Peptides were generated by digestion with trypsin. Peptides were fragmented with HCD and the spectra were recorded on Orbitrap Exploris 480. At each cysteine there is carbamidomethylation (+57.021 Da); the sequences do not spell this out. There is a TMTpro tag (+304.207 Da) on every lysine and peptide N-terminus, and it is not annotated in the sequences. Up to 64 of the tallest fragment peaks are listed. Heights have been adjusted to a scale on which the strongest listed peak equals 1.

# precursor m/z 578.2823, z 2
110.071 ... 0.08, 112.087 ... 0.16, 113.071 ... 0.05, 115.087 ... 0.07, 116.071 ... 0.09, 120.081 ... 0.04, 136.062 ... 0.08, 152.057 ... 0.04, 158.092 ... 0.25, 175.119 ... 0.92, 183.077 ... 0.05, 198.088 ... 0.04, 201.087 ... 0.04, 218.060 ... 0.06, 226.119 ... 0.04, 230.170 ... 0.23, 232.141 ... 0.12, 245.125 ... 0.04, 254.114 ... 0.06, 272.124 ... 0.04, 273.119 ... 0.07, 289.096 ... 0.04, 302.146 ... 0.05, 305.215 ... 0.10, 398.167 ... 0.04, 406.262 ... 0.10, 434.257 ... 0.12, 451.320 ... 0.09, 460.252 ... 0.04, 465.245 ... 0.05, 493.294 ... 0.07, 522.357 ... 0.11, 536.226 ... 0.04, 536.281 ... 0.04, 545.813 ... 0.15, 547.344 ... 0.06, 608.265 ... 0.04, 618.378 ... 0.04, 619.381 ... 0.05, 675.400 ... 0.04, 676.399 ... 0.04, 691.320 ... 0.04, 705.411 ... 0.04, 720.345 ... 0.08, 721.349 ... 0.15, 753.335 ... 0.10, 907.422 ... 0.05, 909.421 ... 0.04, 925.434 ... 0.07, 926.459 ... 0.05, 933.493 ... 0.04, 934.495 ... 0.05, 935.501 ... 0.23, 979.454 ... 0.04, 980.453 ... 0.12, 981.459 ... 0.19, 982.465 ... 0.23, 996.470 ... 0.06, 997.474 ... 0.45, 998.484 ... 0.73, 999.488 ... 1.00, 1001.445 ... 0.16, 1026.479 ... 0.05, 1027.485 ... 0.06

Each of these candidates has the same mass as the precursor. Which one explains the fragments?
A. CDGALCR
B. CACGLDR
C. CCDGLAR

B fits best. The matched b and y ions number 4 for A, 6 for B and 4 for C.

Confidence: 0.98
Assigned peaks: {"112.087": "R-NH3 immonium", "158.092": "y1-NH3", "175.119": "y1", "273.119": "y2-NH3", "289.096": "internal ACG", "305.215": "whole tag", "460.252": "y4", "465.245": "b1", "536.281": "b2", "691.320": "y6", "753.335": "b4"}
Probably co-isolated: ELAGCGSR, 2+, precursor 577.30. Ions: y5 536.226, b2 547.344, b3 618.378, b4 675.400, y7 720.345